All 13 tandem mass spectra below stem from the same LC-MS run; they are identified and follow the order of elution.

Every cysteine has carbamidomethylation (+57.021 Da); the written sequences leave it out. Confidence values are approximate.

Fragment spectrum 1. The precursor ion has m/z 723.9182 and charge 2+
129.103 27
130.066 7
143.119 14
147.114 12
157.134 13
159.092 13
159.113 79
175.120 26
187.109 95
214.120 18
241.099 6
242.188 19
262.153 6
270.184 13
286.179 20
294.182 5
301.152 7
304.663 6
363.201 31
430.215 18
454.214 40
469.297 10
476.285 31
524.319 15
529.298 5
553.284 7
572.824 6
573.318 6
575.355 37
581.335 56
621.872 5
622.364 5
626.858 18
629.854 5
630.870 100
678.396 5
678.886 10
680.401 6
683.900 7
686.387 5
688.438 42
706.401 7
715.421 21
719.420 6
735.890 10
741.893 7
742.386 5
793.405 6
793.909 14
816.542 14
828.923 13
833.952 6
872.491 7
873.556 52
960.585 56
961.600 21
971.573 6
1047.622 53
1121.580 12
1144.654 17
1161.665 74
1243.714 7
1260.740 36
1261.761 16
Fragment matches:
m/z 175.120: y(1)
m/z 262.153: y(2)
m/z 363.201: y(3)
m/z 476.285: y(4)
m/z 575.355: y(5)
m/z 688.438: y(6)
m/z 816.542: y(7)
m/z 873.556: y(8)
m/z 960.585: y(9)
m/z 1047.622: y(10)
m/z 524.319: y(10)++
m/z 1161.665: y(11)
m/z 581.335: y(11)++
m/z 1260.740: y(12)
m/z 630.870: y(12)++
m/z 680.401: y(13)++
m/z 187.109: b(2)
m/z 286.179: b(3)
m/z 872.491: b(9)
m/z 572.824: y(11)-NH3++
m/z 1243.714: y(12)-NH3
m/z 621.872: y(12)-H2O++
m/z 622.364: y(12)-NH3++
m/z 742.386: b(8)-NH3
m/z 159.113: a(2)
m/z 214.120: int(VN)
m/z 242.188: int(KL)
m/z 301.152: int(VNS)
Call: SVVNSSGKLVITSR, probability 99%
Theoretical neutral mass: 1445.8202 Da
Intensity explained: 69%
Neutral mass: 1445.822 Da

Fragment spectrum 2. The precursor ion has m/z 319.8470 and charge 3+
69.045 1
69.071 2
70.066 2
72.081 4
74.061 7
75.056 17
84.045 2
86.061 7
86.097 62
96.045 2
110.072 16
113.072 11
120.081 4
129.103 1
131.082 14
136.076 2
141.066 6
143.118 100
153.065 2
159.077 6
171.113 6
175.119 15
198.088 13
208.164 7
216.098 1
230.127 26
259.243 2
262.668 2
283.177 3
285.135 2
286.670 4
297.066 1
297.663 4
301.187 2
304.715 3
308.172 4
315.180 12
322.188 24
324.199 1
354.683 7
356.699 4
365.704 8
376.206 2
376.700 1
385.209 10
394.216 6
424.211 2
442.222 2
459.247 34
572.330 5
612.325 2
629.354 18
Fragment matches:
m/z 175.119: y(1)
m/z 322.188: y(2)
m/z 459.247: y(3)
m/z 230.127: y(3)++
m/z 572.330: y(4)
m/z 286.670: y(4)++
m/z 629.354: y(5)
m/z 315.180: y(5)++
m/z 365.704: y(6)++
m/z 394.216: y(7)++
m/z 171.113: b(2)
m/z 442.222: y(3)-NH3
m/z 612.325: y(5)-NH3
m/z 356.699: y(6)-H2O++
m/z 385.209: y(7)-H2O++
m/z 143.118: a(2)
m/z 131.082: int(GT-CO)
m/z 141.066: int(GT-H2O)
m/z 159.077: int(GT)
m/z 198.088: int(GTG-H2O)
m/z 216.098: int(GTG)
m/z 285.135: int(HF)
m/z 308.172: int(GLH)
m/z 74.061: imm T
m/z 86.097: imm L/I
m/z 110.072: imm H
m/z 120.081: imm F
Call: GIGTGLHFR, probability 99%
Theoretical neutral mass: 956.5192 Da
Intensity explained: 82%
Neutral mass: 956.519 Da

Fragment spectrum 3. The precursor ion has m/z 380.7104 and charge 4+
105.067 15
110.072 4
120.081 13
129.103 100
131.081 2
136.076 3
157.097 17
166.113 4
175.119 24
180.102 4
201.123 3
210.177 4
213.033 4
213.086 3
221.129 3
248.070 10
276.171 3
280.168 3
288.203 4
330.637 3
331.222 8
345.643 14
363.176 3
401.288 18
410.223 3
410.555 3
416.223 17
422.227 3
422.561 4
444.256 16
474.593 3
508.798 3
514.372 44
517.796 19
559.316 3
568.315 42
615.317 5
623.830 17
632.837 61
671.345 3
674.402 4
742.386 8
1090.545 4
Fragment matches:
m/z 175.119: y(1)
m/z 331.222: y(2)
m/z 166.113: y(2)++
m/z 280.168: y(4)++
m/z 444.256: y(7)++
m/z 517.796: y(8)++
m/z 568.315: y(9)++
m/z 632.837: y(10)++
m/z 422.227: y(10)+++
m/z 157.097: b(2)
m/z 671.345: y(5)-NH3
m/z 742.386: y(6)-NH3
m/z 559.316: y(9)-H2O++
m/z 623.830: y(10)-H2O++
m/z 615.317: b(6)-H2O
m/z 129.103: a(2)
m/z 276.171: int(FK)
m/z 120.081: imm F
m/z 422.561: y(10)+++ 13C
Call: VGVETFKAEVERR, probability 99%
Theoretical neutral mass: 1518.8154 Da
Intensity explained: 66%
Neutral mass: 1518.812 Da

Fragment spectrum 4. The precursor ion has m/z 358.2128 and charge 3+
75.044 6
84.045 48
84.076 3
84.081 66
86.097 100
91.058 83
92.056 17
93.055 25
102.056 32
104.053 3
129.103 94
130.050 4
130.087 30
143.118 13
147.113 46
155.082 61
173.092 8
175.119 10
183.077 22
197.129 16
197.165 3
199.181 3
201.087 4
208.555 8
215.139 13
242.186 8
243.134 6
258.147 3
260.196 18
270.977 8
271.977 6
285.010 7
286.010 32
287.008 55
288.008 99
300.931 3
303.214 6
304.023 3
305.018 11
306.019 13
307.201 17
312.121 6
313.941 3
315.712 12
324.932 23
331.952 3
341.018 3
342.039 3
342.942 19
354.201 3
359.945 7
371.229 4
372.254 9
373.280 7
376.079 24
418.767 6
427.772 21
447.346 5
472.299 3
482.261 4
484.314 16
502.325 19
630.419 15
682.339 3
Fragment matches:
m/z 147.113: y(1)
m/z 260.196: y(2)
m/z 373.280: y(3)
m/z 502.325: y(4)
m/z 630.419: y(5)
m/z 315.712: y(5)++
m/z 372.254: y(6)++
m/z 472.299: y(8)++
m/z 201.087: b(2)
m/z 129.103: y(1)-H2O
m/z 130.087: y(1)-NH3
m/z 242.186: y(2)-H2O
m/z 484.314: y(4)-H2O
m/z 307.201: y(5)-NH3++
m/z 427.772: y(7)-H2O++
m/z 183.077: b(2)-H2O
m/z 312.121: b(3)-H2O
m/z 682.339: b(6)-H2O
m/z 102.056: a(1)
m/z 173.092: a(2)
m/z 371.229: int(EIK)
m/z 84.045: imm E-H2O
m/z 84.081: imm K-NH3
m/z 86.097: imm L/I
Call: EAEIKELLK, probability 99%
Theoretical neutral mass: 1071.6176 Da
Intensity explained: 49%
Neutral mass: 1071.617 Da

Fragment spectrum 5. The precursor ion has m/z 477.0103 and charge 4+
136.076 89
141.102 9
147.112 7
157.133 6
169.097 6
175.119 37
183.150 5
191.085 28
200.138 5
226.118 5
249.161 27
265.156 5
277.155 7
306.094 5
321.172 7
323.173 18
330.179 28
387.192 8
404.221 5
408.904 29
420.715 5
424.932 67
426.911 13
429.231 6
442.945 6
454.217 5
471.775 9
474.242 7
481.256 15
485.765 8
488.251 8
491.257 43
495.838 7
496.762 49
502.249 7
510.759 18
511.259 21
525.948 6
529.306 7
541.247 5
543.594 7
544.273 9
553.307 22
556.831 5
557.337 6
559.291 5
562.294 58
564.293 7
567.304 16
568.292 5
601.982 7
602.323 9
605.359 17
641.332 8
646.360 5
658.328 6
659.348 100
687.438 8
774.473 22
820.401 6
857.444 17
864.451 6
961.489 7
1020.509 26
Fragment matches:
m/z 175.119: y(1)
m/z 404.221: y(3)
m/z 491.257: y(4)
m/z 562.294: y(5)
m/z 659.348: y(6)
m/z 330.179: y(6)++
m/z 857.444: b(7)
m/z 429.231: b(7)++
m/z 1020.509: b(8)
m/z 510.759: b(8)++
m/z 567.304: b(9)++
m/z 387.192: y(3)-NH3
m/z 641.332: y(6)-H2O
m/z 321.172: y(6)-H2O++
m/z 226.118: b(2)-H2O
m/z 420.715: b(7)-NH3++
m/z 502.249: b(8)-NH3++
m/z 141.102: int(PA-CO)
m/z 169.097: int(PA)
m/z 249.161: int(LY-CO)
m/z 277.155: int(LY)
m/z 136.076: imm Y
m/z 511.259: b(8)++ 13C
Call: DKRTENLYILPASQTR, probability 99%
Theoretical neutral mass: 1904.0116 Da
Intensity explained: 54%
Neutral mass: 1904.012 Da

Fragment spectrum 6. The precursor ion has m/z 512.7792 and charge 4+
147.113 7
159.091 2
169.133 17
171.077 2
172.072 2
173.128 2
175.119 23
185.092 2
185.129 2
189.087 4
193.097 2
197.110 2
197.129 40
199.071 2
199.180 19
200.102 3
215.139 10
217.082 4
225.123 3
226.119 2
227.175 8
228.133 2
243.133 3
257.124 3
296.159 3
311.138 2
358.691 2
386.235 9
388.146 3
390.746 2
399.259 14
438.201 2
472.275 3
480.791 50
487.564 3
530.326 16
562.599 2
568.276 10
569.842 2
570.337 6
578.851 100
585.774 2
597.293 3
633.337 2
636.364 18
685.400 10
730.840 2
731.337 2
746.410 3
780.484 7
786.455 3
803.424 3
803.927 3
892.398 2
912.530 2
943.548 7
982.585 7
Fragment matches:
m/z 175.119: y(1)
m/z 399.259: y(7)++
m/z 480.791: y(8)++
m/z 530.326: y(9)++
m/z 578.851: y(10)++
m/z 386.235: y(10)+++
m/z 636.364: y(11)++
m/z 746.410: y(13)++
m/z 803.424: y(14)++
m/z 227.175: b(2)
m/z 892.398: b(8)
m/z 780.484: y(7)-NH3
m/z 390.746: y(7)-NH3++
m/z 943.548: y(8)-NH3
m/z 472.275: y(8)-NH3++
m/z 570.337: y(10)-NH3++
m/z 597.293: b(6)-NH3
m/z 199.180: a(2)
m/z 169.133: int(PV-CO)
m/z 172.072: int(NG)
m/z 189.087: int(SE-CO)
m/z 197.129: int(PV)
m/z 199.071: int(SE-H2O)
m/z 217.082: int(SE)
m/z 388.146: int(SENG)
m/z 803.927: y(14)++ 13C
Call: LLSENGYDPVYGARPLKR, probability 99%
Theoretical neutral mass: 2047.0851 Da
Intensity explained: 78%
Neutral mass: 2047.088 Da

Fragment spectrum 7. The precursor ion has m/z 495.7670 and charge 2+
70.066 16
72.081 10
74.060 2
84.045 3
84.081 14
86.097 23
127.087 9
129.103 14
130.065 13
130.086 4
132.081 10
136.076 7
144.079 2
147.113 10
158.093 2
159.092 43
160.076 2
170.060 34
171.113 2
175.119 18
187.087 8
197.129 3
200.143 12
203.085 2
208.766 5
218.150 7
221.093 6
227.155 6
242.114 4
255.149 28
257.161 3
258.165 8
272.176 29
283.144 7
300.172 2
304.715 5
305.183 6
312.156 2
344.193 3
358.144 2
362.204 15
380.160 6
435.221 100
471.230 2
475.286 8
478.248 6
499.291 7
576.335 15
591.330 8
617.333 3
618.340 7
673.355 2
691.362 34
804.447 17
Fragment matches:
m/z 147.113: y(1)
m/z 218.150: y(2)
m/z 305.183: y(3)
m/z 362.204: y(4)
m/z 475.286: y(5)
m/z 576.335: y(6)
m/z 691.362: y(7)
m/z 804.447: y(8)
m/z 300.172: b(2)
m/z 129.103: y(1)-H2O
m/z 130.086: y(1)-NH3
m/z 344.193: y(4)-H2O
m/z 673.355: y(7)-H2O
m/z 272.176: a(2)
m/z 74.060: imm T
m/z 84.081: imm K-NH3
m/z 86.097: imm L/I
m/z 159.092: imm W
Call: WLDTLGSAK, probability 99%
Theoretical neutral mass: 989.5182 Da
Intensity explained: 40%
Neutral mass: 989.519 Da

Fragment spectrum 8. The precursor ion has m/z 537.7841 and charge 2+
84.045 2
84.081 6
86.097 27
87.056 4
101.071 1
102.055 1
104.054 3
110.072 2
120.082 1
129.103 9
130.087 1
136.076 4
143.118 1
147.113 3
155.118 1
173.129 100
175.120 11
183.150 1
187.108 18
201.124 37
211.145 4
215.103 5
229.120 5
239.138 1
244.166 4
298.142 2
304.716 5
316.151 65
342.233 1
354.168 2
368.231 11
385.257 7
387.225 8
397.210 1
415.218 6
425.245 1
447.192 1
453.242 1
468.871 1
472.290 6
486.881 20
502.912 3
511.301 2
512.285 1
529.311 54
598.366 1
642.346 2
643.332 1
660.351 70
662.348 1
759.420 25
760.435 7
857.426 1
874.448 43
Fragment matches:
m/z 175.120: y(1)
m/z 385.257: y(3)
m/z 472.290: y(4)
m/z 529.311: y(5)
m/z 660.351: y(6)
m/z 759.420: y(7)
m/z 874.448: y(8)
m/z 201.124: b(2)
m/z 316.151: b(3)
m/z 415.218: b(4)
m/z 368.231: y(3)-NH3
m/z 511.301: y(5)-H2O
m/z 512.285: y(5)-NH3
m/z 642.346: y(6)-H2O
m/z 643.332: y(6)-NH3
m/z 857.426: y(8)-NH3
m/z 298.142: b(3)-H2O
m/z 397.210: b(4)-H2O
m/z 173.129: a(2)
m/z 387.225: a(4)
m/z 183.150: int(PI-CO)
m/z 187.108: int(DV-CO)
m/z 211.145: int(PI)
m/z 215.103: int(DV)
m/z 229.120: int(LD)
m/z 86.097: imm L/I
m/z 104.054: imm M
Call: SLDVMGSPIR, probability 99%
Theoretical neutral mass: 1073.5539 Da
Intensity explained: 86%
Neutral mass: 1073.554 Da

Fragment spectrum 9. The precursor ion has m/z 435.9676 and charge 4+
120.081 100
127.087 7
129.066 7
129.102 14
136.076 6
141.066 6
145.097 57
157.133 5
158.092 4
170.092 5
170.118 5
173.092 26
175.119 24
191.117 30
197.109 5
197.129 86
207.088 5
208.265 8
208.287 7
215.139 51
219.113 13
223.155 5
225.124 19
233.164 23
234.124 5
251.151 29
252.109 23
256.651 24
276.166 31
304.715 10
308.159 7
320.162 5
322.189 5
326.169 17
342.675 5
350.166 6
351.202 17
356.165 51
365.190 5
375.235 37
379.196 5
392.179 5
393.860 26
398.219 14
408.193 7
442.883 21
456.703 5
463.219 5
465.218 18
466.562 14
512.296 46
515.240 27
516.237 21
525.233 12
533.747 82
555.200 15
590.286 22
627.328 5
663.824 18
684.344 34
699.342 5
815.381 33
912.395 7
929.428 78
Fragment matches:
m/z 175.119: y(1)
m/z 276.166: y(2)
m/z 375.235: y(3)
m/z 512.296: y(4)
m/z 256.651: y(4)++
m/z 627.328: y(5)
m/z 684.344: y(6)
m/z 342.675: y(6)++
m/z 815.381: y(7)
m/z 408.193: y(7)++
m/z 929.428: y(8)
m/z 465.218: y(8)++
m/z 533.747: y(9)++
m/z 356.165: y(9)+++
m/z 590.286: y(10)++
m/z 393.860: y(10)+++
m/z 663.824: y(11)++
m/z 442.883: y(11)+++
m/z 699.342: y(12)++
m/z 466.562: y(12)+++
m/z 158.092: y(1)-NH3
m/z 912.395: y(8)-NH3
m/z 456.703: y(8)-NH3++
m/z 525.233: y(9)-NH3++
m/z 225.124: b(2)-H2O
m/z 326.169: b(3)-H2O
m/z 215.139: a(2)
m/z 145.097: int(TA-CO)
m/z 173.092: int(TA)
m/z 191.117: int(AF-CO)
m/z 219.113: int(AF)
m/z 223.155: int(LH-CO)
m/z 251.151: int(LH)
m/z 252.109: int(HN)
m/z 320.162: int(TAF)
m/z 398.219: int(FLH)
m/z 120.081: imm F
Call: ELTAFLHNMGDHVTR, probability 99%
Theoretical neutral mass: 1739.8413 Da
Intensity explained: 76%
Neutral mass: 1739.841 Da

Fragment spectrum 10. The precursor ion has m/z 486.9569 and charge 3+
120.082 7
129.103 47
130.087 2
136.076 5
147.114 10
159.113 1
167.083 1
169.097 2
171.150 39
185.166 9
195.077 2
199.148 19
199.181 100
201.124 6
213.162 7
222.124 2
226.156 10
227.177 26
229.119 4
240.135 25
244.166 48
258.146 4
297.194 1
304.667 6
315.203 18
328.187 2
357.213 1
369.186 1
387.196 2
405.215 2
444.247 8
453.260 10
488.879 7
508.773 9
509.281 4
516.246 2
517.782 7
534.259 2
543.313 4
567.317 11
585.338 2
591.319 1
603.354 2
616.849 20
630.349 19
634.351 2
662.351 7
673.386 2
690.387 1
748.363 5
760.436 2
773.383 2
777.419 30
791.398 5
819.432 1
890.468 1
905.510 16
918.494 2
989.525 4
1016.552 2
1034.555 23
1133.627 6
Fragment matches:
m/z 147.114: y(1)
m/z 244.166: y(2)
m/z 315.203: y(3)
m/z 444.247: y(4)
m/z 543.313: y(5)
m/z 630.349: y(6)
m/z 777.419: y(7)
m/z 905.510: y(8)
m/z 453.260: y(8)++
m/z 1034.555: y(9)
m/z 517.782: y(9)++
m/z 1133.627: y(10)
m/z 567.317: y(10)++
m/z 616.849: y(11)++
m/z 673.386: y(12)++
m/z 227.177: b(2)
m/z 129.103: y(1)-H2O
m/z 130.087: y(1)-NH3
m/z 226.156: y(2)-H2O
m/z 297.194: y(3)-H2O
m/z 1016.552: y(9)-H2O
m/z 508.773: y(9)-H2O++
m/z 199.181: a(2)
m/z 169.097: int(AP)
m/z 185.166: int(IV-CO)
m/z 201.124: int(VE-CO)
m/z 213.162: int(IV)
m/z 229.119: int(VE)
m/z 240.135: int(EK-H2O)
m/z 258.146: int(EK)
m/z 328.187: int(VVE)
m/z 357.213: int(VEK)
m/z 405.215: int(EKF)
m/z 120.082: imm F
Call: LIVVEKFSVEAPK, probability 99%
Theoretical neutral mass: 1457.8494 Da
Intensity explained: 79%
Neutral mass: 1457.849 Da

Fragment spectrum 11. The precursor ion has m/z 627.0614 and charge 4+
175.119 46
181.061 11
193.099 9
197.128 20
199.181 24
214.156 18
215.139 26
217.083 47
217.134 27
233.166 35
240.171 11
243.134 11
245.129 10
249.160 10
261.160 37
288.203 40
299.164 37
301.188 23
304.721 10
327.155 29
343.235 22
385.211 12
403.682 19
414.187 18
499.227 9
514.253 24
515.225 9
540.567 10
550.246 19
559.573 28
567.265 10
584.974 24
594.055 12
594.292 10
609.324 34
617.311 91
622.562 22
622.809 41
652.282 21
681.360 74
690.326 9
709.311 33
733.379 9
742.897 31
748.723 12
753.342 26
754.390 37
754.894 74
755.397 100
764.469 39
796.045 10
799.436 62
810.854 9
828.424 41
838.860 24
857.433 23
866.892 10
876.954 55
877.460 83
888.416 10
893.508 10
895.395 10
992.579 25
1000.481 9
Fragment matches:
m/z 175.119: y(1)
m/z 243.134: y(3)++
m/z 857.433: y(6)
m/z 617.311: y(9)++
m/z 681.360: y(10)++
m/z 754.894: y(11)++
m/z 828.424: y(12)++
m/z 876.954: y(13)++
m/z 584.974: y(13)+++
m/z 754.390: y(18)+++
m/z 515.225: b(5)
m/z 652.282: b(6)
m/z 499.227: b(9)++
m/z 217.083: a(2)
m/z 622.562: precursor-H2O++++
m/z 622.809: precursor-NH3++++
m/z 755.397: y(11)++ 13C
m/z 877.460: y(13)++ 13C
Call: DEGGRHTPFFKGYRPQFYFR, probability 99%
Theoretical neutral mass: 2504.2138 Da
Intensity explained: 46%
Neutral mass: 2504.216 Da

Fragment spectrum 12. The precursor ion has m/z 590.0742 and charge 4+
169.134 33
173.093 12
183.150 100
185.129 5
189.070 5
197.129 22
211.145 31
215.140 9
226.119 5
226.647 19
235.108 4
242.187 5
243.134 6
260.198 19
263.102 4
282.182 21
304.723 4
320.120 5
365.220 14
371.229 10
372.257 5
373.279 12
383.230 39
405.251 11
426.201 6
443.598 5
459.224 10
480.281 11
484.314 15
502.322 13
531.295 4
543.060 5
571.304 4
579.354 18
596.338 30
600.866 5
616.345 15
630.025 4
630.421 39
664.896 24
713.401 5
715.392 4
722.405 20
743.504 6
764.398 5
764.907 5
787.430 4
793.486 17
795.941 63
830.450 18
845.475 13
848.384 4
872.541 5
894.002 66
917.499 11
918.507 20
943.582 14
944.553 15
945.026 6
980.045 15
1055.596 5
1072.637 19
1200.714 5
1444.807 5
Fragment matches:
m/z 260.198: y(2)
m/z 373.279: y(3)
m/z 502.322: y(4)
m/z 630.421: y(5)
m/z 743.504: y(6)
m/z 372.257: y(6)++
m/z 872.541: y(7)
m/z 943.582: y(8)
m/z 1072.637: y(9)
m/z 1200.714: y(10)
m/z 600.866: y(10)++
m/z 664.896: y(12)++
m/z 443.598: y(12)+++
m/z 722.405: y(13)++
m/z 795.941: y(14)++
m/z 845.475: y(15)++
m/z 894.002: y(16)++
m/z 596.338: y(16)+++
m/z 630.025: y(17)+++
m/z 980.045: y(18)++
m/z 543.060: y(20)++++
m/z 189.070: b(2)
m/z 242.187: y(2)-H2O
m/z 484.314: y(4)-H2O
m/z 1055.596: y(9)-NH3
m/z 713.401: y(13)-H2O++
m/z 787.430: y(14)-NH3++
m/z 169.134: int(PV-CO)
m/z 173.093: int(AT)
m/z 183.150: int(PI-CO)
m/z 185.129: int(IA)
m/z 197.129: int(PV)
m/z 211.145: int(PI)
m/z 215.140: int(EI-CO)
m/z 235.108: int(FD-CO)
m/z 243.134: int(EI)
m/z 263.102: int(FD)
m/z 282.182: int(PIA)
m/z 371.229: int(EIK)
m/z 383.230: int(PIAT)
m/z 459.224: int(PVFD)
m/z 480.281: int(PIATP)
m/z 579.354: int(PIATPV)
Call: GMPIATPVFDGAKEAEIKELLK, probability 99%
Theoretical neutral mass: 2356.2712 Da
Intensity explained: 79%
Neutral mass: 2356.268 Da

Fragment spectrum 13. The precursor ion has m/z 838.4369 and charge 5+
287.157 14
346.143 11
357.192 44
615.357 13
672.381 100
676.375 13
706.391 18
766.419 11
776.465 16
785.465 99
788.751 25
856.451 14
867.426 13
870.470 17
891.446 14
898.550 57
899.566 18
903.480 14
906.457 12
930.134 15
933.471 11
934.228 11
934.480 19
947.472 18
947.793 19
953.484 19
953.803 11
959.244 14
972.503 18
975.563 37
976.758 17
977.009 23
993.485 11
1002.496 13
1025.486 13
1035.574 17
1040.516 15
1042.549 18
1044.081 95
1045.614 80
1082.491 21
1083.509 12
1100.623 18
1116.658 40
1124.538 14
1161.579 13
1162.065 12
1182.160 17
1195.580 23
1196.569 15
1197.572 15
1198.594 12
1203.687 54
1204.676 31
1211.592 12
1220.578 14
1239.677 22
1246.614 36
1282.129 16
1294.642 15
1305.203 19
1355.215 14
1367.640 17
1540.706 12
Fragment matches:
m/z 615.357: y(5)
m/z 672.381: y(6)
m/z 785.465: y(7)
m/z 898.550: y(8)
m/z 1045.614: y(9)
m/z 1116.658: y(10)
m/z 1203.687: y(11)
m/z 706.391: y(13)++
m/z 1044.081: y(19)++
m/z 1100.623: y(20)++
m/z 1182.160: y(21)++
m/z 1239.677: y(22)++
m/z 1305.203: y(23)++
m/z 870.470: y(23)+++
m/z 903.480: y(24)+++
m/z 357.192: b(3)
m/z 1220.578: b(11)
m/z 1367.640: b(12)
m/z 1035.574: y(19)-NH3++
m/z 346.143: int(VMD)
m/z 676.375: int(PPRPLD)
Call: VWAVGADRDYSFLVMDYLPPRPLDAHSAFILGQQIAR, probability 90%
Theoretical neutral mass: 4187.1415 Da
Intensity explained: 52%
Neutral mass: 4187.148 Da

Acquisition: Protein cleavage by trypsin. Measured on Q Exactive (HCD).